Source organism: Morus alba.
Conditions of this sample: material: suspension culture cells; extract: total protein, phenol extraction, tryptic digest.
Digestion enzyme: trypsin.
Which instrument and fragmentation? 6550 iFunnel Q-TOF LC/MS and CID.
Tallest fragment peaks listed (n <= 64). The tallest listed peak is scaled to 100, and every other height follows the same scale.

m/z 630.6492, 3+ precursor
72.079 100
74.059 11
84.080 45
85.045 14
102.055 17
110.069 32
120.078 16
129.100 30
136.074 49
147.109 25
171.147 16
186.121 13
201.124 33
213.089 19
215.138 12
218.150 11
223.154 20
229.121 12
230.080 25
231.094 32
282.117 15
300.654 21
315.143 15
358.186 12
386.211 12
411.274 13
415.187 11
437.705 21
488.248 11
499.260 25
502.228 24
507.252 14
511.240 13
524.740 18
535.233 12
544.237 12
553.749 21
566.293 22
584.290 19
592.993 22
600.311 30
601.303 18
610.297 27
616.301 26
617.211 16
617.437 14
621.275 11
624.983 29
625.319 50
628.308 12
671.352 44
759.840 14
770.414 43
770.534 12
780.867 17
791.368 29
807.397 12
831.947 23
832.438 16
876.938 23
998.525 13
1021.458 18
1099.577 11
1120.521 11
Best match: HIETFYTEVVATHGSAK
How sure: 0.99
Next best: -
Precursor mass error: -3.3 ppm
Share of listed intensity explained: 60%
Bonds covered: 11 of 16
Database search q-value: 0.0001
Precursor neutral mass: 1888.926 Da
Peak labels:
mz,ion
72.08,V immonium
625.32,precursor-NH3+++ iso1
136.07,Y immonium
84.08,K-NH3 immonium
671.35,y7+
770.41,y8+
201.12,y2-NH3+
231.09,internal ET
110.07,H immonium
600.31,y6+
624.98,precursor-NH3+++
791.37,b6+
610.30,b10++
499.26,y5+
502.23,b8-H2O++
876.94,y16++
300.65,y6++
437.71,b7-H2O++
223.15,a2+
601.30,b10-H2O++
1021.46,b8+
102.06,E immonium
282.12,internal HGS
511.24,b8++
998.53,y10+
628.31,b5+
218.15,y2+
1099.58,y11+
1120.52,b9+
74.06,y1++